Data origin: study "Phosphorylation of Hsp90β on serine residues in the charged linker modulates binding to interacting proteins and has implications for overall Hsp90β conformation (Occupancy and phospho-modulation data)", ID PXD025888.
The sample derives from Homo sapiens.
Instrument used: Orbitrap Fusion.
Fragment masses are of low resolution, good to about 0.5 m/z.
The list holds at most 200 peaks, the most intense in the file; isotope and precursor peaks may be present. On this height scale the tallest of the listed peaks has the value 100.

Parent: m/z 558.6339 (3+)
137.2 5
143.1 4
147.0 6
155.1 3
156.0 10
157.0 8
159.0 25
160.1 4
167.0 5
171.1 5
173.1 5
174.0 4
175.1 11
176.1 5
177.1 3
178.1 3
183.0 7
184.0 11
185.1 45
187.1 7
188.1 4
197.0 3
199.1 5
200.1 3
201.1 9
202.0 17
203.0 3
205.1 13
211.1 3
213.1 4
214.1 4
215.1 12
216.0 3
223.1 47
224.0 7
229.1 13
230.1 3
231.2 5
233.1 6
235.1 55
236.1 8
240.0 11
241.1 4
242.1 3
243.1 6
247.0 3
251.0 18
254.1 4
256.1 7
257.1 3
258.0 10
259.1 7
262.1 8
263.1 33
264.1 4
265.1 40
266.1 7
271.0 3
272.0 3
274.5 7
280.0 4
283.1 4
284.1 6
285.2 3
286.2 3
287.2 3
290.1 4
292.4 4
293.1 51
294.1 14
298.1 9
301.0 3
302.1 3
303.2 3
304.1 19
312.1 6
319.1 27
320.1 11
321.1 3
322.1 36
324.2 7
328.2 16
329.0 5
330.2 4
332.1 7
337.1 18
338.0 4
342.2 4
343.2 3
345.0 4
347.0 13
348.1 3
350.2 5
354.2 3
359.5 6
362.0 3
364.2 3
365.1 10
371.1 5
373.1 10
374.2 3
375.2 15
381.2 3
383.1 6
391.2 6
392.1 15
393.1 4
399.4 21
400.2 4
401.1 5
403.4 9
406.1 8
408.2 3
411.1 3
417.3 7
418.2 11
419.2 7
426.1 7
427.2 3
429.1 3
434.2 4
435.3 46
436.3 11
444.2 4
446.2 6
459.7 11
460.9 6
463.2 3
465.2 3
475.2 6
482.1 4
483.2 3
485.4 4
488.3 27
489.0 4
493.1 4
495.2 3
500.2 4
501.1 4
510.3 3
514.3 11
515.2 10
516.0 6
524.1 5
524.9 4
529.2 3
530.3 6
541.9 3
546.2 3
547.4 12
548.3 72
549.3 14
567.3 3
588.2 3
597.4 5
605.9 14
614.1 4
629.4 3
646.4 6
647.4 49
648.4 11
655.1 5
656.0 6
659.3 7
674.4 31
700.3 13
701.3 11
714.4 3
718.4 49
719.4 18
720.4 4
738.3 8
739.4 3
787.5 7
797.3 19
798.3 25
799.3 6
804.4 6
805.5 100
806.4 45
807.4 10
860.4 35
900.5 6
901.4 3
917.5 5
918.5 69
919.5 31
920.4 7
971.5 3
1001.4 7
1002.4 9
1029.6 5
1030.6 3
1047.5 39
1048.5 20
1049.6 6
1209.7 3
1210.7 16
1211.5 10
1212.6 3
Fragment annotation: 185.1 y1, 322.1 y2, 548.3 y4, 647.4 y5, 718.4 y6, 805.5 y7, 403.4 y7(2+), 918.5 y8, 459.7 y8(2+), 1047.5 y9, 1210.7 y10, 605.9 y10(2+), 202.0 b3, 365.1 b4, 514.3 b10(2+), 304.1 y2-H2O, 418.2 y3-NH3, 184.0 b3-H2O, 347.0 b4-H2O, 337.1 a4, 435.3 y3 or b8(2+), 549.3 y4 M+1, 648.4 y5 M+1, 719.4 y6 M+1, 806.4 y7 M+1, 919.5 y8 M+1, 1048.5 y9 M+1, 1211.5 y10 M+1
Sequences that fit:
* GGSYVYELSAVLIHR(+10) [firm, 99%]
Theoretical neutral mass: 1672.8812 Da
Mass error: -0.8 ppm
Intensity explained: 38%
Cleavages seen: 11 of 14
Organism: Homo sapiens